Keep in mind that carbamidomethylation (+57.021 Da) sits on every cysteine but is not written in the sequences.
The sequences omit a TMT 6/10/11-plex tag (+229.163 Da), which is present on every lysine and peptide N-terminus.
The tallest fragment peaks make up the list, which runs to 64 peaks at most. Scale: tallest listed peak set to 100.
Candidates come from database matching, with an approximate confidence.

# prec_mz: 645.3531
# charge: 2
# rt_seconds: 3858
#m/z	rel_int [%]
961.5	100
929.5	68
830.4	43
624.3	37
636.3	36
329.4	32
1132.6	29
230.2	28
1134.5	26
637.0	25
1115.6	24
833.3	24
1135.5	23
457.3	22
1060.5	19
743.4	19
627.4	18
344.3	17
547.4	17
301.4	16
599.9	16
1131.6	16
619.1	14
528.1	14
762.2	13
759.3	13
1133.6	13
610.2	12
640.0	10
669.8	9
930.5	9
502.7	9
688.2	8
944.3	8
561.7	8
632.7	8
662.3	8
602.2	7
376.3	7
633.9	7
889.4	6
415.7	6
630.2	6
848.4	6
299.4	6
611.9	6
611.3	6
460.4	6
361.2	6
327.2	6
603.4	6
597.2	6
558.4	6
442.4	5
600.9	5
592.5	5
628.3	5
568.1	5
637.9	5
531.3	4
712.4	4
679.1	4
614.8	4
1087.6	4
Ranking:
1. VQACAAVWR: 99%
Modifications: only the fixed ones; Chemical formula: C54[13C]4H93N16[15N]O14S; Cleavages seen: 8 of 8; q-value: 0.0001; Order not fixed by the main ion series: none
Annotated peaks: 961.5 is y8, 929.5 is b7, 830.4 is b6, 636.3 is p-H2O 2+, 329.4 is b1, 1115.6 is b8, 833.3 is y7, 457.3 is b2, 344.3 is y2-NH3, 301.4 is a1, 762.2 is y6, 759.3 is b5, 930.5 is b7 iso1, 688.2 is b4, 602.2 is y5, 460.4 is y3, 361.2 is y2, 531.3 is y4, 1087.6 is a8

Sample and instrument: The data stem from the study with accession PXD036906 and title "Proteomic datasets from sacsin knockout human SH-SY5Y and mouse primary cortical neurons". Sample species: Mus musculus. Protease: trypsin. Frag. method: CID. Fragment masses are of low resolution, good to about 0.5 m/z.